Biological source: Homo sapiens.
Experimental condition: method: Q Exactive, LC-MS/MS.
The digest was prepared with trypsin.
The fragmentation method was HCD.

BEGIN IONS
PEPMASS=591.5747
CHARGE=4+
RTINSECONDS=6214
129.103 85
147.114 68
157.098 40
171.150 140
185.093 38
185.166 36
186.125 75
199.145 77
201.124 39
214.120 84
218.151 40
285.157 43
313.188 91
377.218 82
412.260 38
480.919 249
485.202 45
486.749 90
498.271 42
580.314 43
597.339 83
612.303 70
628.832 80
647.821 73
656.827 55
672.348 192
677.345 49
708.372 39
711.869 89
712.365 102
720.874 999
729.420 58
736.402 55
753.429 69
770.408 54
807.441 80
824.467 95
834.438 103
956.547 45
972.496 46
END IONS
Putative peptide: VVNVANVGAVPSGQDNIHRFAAK [almost certain]
PTMs: none; Elemental formula: C103H167N33O31; Measured neutral mass: 2362.270 Da; Order not shown by the fragments: A5-N6, G13-D15, N16-I17, H18-A21
Fragment annotation: y1-18 = 129.103; y1 = 147.114; internal VG = 157.098; a2 = 171.150; internal PS = 185.093; internal VN-28 = 186.125; b2 = 199.145; y2-17 = 201.124; internal VN = 214.120; y2 = 218.151; internal NVA = 285.157; b3 = 313.188; b4 = 412.260; y13^3 = 480.919; internal PSGQD = 485.202; b6-17 = 580.314; b6 = 597.339; y11^2 = 628.832; y12^2 = 672.348; y13-18^2 = 711.869; y13-17^2 = 712.365; y13^2 = 720.874; y6 = 729.420; b8-17 = 736.402; b8 = 753.429; y14^2 = 770.408; b9-17 = 807.441; b9 = 824.467; y16^2 = 834.438; y8 = 956.547